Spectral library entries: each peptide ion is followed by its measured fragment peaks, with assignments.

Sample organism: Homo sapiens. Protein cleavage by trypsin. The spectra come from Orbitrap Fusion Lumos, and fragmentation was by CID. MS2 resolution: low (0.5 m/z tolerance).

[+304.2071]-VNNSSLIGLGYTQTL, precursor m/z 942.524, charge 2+
Mz 461.12 Int 13
Mz 514.00 Int 14
Mz 601.81 Int 18
Mz 622.48 Int 13
Mz 682.24 Int 24 <y6>
Mz 725.71 Int 16
Mz 737.56 Int 23
Mz 750.86 Int 15
Mz 753.20 Int 14
Mz 769.41 Int 17
Mz 794.95 Int 15
Mz 805.33 Int 16
Mz 806.58 Int 13 <b5>
Mz 821.01 Int 12
Mz 830.51 Int 15
Mz 852.27 Int 52 <y8>
Mz 861.89 Int 17
Mz 868.13 Int 29
Mz 871.77 Int 15
Mz 876.75 Int 36
Mz 877.89 Int 15
Mz 890.71 Int 14
Mz 892.21 Int 14
Mz 894.25 Int 13
Mz 895.99 Int 19
Mz 903.79 Int 17
Mz 906.19 Int 24
Mz 907.04 Int 15
Mz 910.71 Int 15
Mz 911.85 Int 31
Mz 920.15 Int 13
Mz 923.61 Int 14
Mz 924.35 Int 100
Mz 933.16 Int 18
Mz 965.59 Int 17 <y9>
Mz 1032.38 Int 44 <b7>
Mz 1202.62 Int 30 <b9>
Mz 1203.45 Int 14 <b9 13C>
Mz 1422.87 Int 16 <b11>
Mz 1524.05 Int 20
Estimated probability: 99%

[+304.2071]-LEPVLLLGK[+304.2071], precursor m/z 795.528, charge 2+
Mz 390.12 Int 11 <a1>
Mz 418.14 Int 42 <b1>
Mz 451.13 Int 20 <y1>
Mz 508.18 Int 65 <y2>
Mz 519.30 Int 11 <a2>
Mz 547.24 Int 97 <b2>
Mz 621.27 Int 44 <y3>
Mz 628.65 Int 12
Mz 663.12 Int 13
Mz 672.15 Int 9
Mz 673.41 Int 9
Mz 678.86 Int 11
Mz 712.28 Int 9
Mz 729.81 Int 16
Mz 734.44 Int 35 <y4>
Mz 743.38 Int 33 <b4>
Mz 751.34 Int 10
Mz 760.20 Int 9
Mz 763.12 Int 13
Mz 767.40 Int 10
Mz 768.33 Int 9
Mz 775.32 Int 13
Mz 777.26 Int 88
Mz 783.32 Int 9
Mz 786.36 Int 49 <precursor-H2O²⁺>
Mz 847.57 Int 31 <y5>
Mz 856.46 Int 40 <b5>
Mz 969.50 Int 45 <b6>
Mz 1043.60 Int 100 <y7>
Mz 1044.83 Int 12
Mz 1082.51 Int 47 <b7>
Mz 1083.19 Int 12
Mz 1172.65 Int 39 <y8>
Mz 1357.86 Int 9
Mz 1428.91 Int 29
Mz 1429.98 Int 42
Mz 1432.62 Int 22
Mz 1433.78 Int 11
Mz 1434.90 Int 17
Mz 1435.77 Int 20
Estimated probability: 99%